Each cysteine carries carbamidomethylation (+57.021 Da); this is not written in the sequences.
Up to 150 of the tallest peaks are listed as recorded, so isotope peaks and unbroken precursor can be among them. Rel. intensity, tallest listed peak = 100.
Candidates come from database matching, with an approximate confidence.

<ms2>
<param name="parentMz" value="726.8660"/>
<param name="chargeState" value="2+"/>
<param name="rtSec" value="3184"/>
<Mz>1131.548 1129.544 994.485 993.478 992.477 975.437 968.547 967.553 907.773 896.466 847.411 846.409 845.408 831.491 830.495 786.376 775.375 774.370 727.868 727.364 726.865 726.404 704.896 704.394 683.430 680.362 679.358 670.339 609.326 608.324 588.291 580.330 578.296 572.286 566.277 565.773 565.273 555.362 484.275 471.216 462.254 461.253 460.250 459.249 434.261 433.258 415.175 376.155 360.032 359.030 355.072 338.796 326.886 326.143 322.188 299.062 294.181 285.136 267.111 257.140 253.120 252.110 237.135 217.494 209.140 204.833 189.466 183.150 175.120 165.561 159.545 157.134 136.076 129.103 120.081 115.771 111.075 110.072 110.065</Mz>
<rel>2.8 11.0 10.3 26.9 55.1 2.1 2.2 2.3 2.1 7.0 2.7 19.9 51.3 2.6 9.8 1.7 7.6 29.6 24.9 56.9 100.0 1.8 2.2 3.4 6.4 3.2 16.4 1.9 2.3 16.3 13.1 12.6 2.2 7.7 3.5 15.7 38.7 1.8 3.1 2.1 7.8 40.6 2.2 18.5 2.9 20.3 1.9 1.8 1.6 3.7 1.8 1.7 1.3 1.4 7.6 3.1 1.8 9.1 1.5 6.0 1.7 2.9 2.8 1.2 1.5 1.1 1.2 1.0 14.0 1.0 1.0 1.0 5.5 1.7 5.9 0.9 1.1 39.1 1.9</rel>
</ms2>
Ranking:
1. [Gln->pyro-Glu]-QLVHFAWEHFR, probability 99%
Mods: cyclisation to pyroglutamate on the N-terminus; Elemental formula: C71H93N19O15; Calculated mass: 1451.7099 Da; Mass error: +5.2 ppm; Matched intensity: 87%; Source protein: Opioid growth factor receptor (OGFR, Q9NZT2); Protein positions: 269-279; Taxon: Homo sapiens; Observed mass: 1451.717 Da
Fragment matches: y(1) (175.120); y(2) (322.188); y(3) (459.249); y(4) (588.291); y(5) (774.370); y(6) (845.408); y(7) (992.477); y(8) (1129.544); y(8)++ (565.273); b(4) (461.253); b(5) (608.324); b(6) (679.358); b(9) (1131.548); a(4) (433.258); a(5) (580.330); parent++ (726.865); internal VH-CO (209.140); internal VH (237.135); internal HF-CO (257.140); internal EH (267.111); internal HF (285.136); H immonium (110.072); F immonium (120.081); H immonium M+1 (111.075); a(4) M+1 (434.261); y(3) M+1 (460.250); b(4) M+1 (462.254); y(8)++ M+1 (565.773); y(8)++ M+2 (566.277); b(5) M+1 (609.326); b(6) M+1 (680.362); parent++ M+1 (727.364); parent++ M+2 (727.868); y(5) M+1 (775.375); y(6) M+1 (846.409); y(6) M+2 (847.411); y(7) M+1 (993.478); y(7) M+2 (994.485)

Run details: Derived from Homo sapiens. Proteolysis was carried out with trypsin. Fragmented by HCD.